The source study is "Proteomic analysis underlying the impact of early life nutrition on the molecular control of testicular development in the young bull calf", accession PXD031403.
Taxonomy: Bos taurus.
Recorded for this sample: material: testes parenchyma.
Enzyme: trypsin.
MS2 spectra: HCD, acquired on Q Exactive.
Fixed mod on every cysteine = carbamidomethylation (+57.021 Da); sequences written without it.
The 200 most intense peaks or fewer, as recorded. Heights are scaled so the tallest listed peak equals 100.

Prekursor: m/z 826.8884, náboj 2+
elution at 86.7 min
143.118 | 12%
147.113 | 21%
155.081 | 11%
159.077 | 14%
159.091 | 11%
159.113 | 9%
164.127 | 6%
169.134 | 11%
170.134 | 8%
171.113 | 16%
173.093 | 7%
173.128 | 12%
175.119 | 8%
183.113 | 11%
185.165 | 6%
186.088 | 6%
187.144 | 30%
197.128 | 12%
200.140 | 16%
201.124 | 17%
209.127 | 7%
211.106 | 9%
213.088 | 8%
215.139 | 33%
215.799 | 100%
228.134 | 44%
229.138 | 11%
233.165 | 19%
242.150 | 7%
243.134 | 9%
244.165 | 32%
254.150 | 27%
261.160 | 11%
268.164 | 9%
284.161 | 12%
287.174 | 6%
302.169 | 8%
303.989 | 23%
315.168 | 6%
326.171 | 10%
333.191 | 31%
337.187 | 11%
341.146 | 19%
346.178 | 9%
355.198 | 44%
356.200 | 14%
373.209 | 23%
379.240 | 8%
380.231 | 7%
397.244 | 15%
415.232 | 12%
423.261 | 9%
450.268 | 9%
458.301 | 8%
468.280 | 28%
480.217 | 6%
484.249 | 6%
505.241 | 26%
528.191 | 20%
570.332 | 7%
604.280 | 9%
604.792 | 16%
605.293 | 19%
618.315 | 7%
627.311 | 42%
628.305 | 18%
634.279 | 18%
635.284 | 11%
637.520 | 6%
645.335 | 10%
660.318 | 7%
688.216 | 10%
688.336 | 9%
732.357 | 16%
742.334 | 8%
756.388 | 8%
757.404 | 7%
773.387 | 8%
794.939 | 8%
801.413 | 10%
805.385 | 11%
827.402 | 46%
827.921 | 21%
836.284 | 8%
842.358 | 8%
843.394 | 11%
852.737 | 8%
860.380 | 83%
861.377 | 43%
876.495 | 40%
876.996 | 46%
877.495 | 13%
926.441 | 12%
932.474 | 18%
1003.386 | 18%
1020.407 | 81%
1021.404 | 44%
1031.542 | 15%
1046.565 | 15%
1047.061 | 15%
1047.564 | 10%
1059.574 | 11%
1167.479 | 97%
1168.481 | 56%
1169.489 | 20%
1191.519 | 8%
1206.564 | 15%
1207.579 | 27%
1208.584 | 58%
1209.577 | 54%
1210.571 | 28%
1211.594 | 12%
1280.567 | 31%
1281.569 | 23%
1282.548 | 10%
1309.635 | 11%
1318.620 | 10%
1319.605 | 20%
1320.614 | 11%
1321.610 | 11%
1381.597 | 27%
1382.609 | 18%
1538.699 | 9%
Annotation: y9 = 1167.479 | y7 = 860.380 | y8 = 1020.407 | y9 M+1 = 1168.481 | b4-H2O = 355.198 | y8 M+1 = 1021.404 | y7 M+1 = 861.377 | a3 = 244.165 | y10 = 1280.567 | y2 = 333.191 | b5-H2O = 468.280 | y11 = 1381.597 | b3-H2O = 254.150 | y4 = 505.241 | y10 M+1 = 1281.569 | b4 = 373.209 | y1 = 147.113 | internal-PEEGD = 528.191 | y9 M+2 = 1169.489 | y11 M+1 = 1382.609 | y5 = 634.279 | y8-NH3 = 1003.386 | b2 = 159.077 | b4-H2O M+1 = 356.200 | internal-SLT-H2O = 284.161 | imm. W = 159.091 | y5 M+1 = 635.284 | internal-SLT = 302.169
Top hit: ASLTLFCPEEGDWK - 99%
PTMs: only the fixed ones; Formula: C74H109N17O24S; Calculated monoisotopic mass: 1651.7552 Da; Precursor mass error: +4.3 ppm; Matched intensity: 38%; Backbone bonds with an ion: 10 of 13; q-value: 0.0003; Protein match: Microtubule associated protein 1B (MAP1B, A0A3Q1MTY6); Location: 184-197; Observed mass: 1651.762 Da